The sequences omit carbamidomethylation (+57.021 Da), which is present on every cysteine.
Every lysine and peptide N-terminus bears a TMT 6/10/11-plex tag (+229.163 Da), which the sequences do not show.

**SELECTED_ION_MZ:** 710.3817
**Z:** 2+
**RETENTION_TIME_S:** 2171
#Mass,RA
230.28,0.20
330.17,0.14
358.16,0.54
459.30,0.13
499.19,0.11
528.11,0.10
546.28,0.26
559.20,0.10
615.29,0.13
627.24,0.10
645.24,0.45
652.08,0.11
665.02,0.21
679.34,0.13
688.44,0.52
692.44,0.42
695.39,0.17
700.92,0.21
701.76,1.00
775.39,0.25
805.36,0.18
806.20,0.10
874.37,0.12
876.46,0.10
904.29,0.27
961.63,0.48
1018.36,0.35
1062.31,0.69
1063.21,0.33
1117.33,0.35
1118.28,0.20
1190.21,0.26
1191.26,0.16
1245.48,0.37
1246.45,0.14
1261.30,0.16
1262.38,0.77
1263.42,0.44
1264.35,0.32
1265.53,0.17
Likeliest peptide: QTSVCVNVQR [99%]
Mods: only the fixed ones | Mass error: -1.0 ppm | Intensity explained: 52% | Bonds covered: 9 of 9 | Source protein: Cingulin-like protein 1 (Cgnl1, Q6AW69) | Position in protein: 231-240 | Taxon: Mus musculus | Neutral mass: 1418.749 Da | Order taken from the database: none
Assignments:
  615.29 y5
  775.39 y6
  874.37 y7
  961.63 y8
  1062.31 y9
  358.16 b1
  459.30 b2
  546.28 b3
  645.24 b4
  805.36 b5
  904.29 b6
  1018.36 b7
  1117.33 b8
  1245.48 b9
  499.19 y4-NH3
  528.11 b3-H2O
  627.24 b4-H2O
  330.17 a1
  806.20 b5 13C
  1063.21 y9 13C
  1118.28 b8 13C
  1246.45 b9 13C

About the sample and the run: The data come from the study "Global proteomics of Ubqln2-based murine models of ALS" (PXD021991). The study covers Homo sapiens and Mus musculus. Sample conditions: material: hippocampus; tmt channels: Ubqln2 knockout and wild type littermates mixed; method: TMT10-plex SPS-MS3, Orbitrap Fusion; fraction: 12. Peptides were produced with trypsin as the protease. Fragmentation technique: CID. Low-resolution MS/MS; allow 0.5 m/z on fragment masses.